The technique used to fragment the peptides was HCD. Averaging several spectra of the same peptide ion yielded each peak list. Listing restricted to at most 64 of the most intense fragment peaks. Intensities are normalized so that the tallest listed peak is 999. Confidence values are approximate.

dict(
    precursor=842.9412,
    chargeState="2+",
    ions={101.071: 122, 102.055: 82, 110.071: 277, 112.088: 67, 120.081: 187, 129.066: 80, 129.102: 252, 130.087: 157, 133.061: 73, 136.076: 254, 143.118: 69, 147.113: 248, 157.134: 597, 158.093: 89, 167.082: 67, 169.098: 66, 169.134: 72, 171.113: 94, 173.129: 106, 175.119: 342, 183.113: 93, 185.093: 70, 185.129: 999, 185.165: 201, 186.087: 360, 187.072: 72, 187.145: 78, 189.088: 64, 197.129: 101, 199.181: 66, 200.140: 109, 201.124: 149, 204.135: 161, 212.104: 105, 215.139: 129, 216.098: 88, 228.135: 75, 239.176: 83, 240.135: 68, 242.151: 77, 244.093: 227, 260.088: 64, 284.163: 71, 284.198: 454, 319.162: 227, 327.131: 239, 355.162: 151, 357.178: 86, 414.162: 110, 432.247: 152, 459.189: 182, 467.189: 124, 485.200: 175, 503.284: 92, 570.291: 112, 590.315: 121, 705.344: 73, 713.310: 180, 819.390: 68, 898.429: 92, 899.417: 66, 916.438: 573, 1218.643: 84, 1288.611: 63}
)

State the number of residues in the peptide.
17 residues in total.

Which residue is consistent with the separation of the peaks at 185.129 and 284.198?
For a gap of 99.069, the match is valine (V), with residue mass 99.068.

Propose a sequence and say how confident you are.
AIVLGDSIPNDSALN[+0.9840]GK
Confidence in the match: very strong, 99%

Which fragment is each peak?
{"147.11": "y1 +K", "204.14": "y2 +G", "319.16": "y3 +N[+0.9840]", "432.25": "y4 +L", "503.28": "y5 +A", "590.32": "y6 +S", "705.34": "y7 +D", "819.39": "y8 +N", "916.44": "y9 +P", "1288.61": "y13", "185.13": "b2 +AI", "284.20": "b3 +V", "129.10": "y1-H2O", "130.09": "y1-NH3", "898.43": "y9-H2O", "899.42": "y9-NH3", "157.13": "a2", "143.12": "int. LG-CO", "171.11": "int. LG", "173.13": "int. SI-CO", "183.11": "int. SI-H2O", "201.12": "int. SI", "212.10": "int. PN", "260.09": "int. GDS", "327.13": "int. PND", "357.18": "int. ALN[+0.9840]G", "414.16": "int. PNDS", "485.20": "int. PNDSA"}

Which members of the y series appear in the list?
y1, y2, y3, y4, y5, y6, y7, y8, y9 and y13.

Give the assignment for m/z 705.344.
That's y7 at m/z 705.344, in other words the last 7 residues (DSALNGK), charge 1+.